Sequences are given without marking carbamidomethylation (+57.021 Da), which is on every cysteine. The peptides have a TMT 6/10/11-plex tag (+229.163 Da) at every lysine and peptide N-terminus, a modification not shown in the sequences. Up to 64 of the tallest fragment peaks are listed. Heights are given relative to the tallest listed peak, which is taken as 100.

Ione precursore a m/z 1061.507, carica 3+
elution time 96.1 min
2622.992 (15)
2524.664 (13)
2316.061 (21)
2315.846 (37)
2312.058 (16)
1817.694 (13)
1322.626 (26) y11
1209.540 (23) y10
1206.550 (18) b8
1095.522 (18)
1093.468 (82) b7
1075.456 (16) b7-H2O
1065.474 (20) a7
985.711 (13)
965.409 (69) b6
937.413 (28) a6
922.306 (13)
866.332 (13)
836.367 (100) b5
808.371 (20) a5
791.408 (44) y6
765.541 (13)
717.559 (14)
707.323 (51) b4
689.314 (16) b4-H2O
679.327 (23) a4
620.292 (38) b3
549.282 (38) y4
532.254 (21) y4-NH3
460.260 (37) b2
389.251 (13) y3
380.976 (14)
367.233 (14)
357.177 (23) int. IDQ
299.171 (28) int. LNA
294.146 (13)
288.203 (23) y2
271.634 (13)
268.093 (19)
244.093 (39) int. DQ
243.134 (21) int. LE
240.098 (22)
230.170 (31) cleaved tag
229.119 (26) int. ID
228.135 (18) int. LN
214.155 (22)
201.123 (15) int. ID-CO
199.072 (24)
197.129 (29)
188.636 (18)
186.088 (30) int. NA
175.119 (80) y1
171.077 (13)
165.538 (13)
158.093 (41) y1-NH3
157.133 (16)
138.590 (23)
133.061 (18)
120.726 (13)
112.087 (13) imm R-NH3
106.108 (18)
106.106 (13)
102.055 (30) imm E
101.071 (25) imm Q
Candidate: TECSEEQLNAIDQLIDSTDLECTLR
ID confidence: confident, 99%
Other candidates: none in contention
Mods: only the fixed ones | Formula: C127[13C]4H217N34[15N]O52S2 | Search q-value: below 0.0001 | Protein: ATP-dependent DNA helicase II subunit 2 (ku80, L0CQ20) | Protein positions: 417-441 | Precursor neutral mass: 3181.499 Da | Order taken from the database: T1-E2, N9-L14, D16-D19, L20-E21

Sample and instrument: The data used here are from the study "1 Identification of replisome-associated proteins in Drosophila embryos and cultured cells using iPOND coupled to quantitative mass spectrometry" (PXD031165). Sample origin: Drosophila melanogaster. The peptides result from digestion with trypsin. Ions fragmented via HCD.